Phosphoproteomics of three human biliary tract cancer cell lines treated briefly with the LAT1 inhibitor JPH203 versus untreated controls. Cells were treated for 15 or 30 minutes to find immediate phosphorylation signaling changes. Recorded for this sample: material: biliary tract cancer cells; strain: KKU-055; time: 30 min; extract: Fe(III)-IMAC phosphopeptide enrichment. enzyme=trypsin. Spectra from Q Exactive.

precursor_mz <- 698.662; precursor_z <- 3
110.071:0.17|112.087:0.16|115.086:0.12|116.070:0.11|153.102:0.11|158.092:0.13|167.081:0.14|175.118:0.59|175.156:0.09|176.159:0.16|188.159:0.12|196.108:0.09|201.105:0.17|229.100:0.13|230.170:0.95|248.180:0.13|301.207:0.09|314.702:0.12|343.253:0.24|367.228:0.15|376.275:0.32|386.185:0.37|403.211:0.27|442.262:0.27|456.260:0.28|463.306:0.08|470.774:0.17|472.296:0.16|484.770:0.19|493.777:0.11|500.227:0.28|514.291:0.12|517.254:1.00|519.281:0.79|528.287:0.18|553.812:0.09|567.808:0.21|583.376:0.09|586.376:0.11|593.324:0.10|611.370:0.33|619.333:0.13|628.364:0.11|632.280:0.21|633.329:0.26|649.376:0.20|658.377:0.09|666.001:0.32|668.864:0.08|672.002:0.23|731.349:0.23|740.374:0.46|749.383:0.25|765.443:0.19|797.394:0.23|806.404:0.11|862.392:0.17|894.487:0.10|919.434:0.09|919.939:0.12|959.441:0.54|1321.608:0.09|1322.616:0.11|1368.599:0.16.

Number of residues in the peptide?
Its length is 16 residues.

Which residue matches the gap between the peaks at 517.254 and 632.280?
The peaks are 115.026 apart, matching aspartate (D) with residue mass 115.027.

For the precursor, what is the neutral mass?
2092.964 Da; that is (m/z − 1.00728) times 3.

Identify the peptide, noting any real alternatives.
(tmt)-IERPGEGS(ph)PMVDNPMR
Est. probability: 0.99

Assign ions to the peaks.
immonium R-NH3 112.087, y1-NH3 158.092, y1 175.118, internal-PM-CO 201.105, internal-PM 229.100, cleaved tag 230.170, b3++ 314.702, b1 343.253, y3-NH3 386.185, y3 403.211, b6++ 456.260, b2 472.296, b7++ 484.770, y4-NH3 500.227, y4 517.254, b8-H3PO4++ 519.281, b9-H3PO4++ 567.808, b3-NH3 611.370, y5 632.280, b10-H3PO4++ 633.329, precursor-H3PO4+++ 666.001, y6 731.349, b12-H3PO4++ 740.374, b5-NH3 765.443, b13-H3PO4++ 797.394, y7 862.392, b6-NH3 894.487, y8 959.441, y13-H3PO4 1368.599

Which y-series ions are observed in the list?
y1, y3, y4, y5, y6, y7 and y8.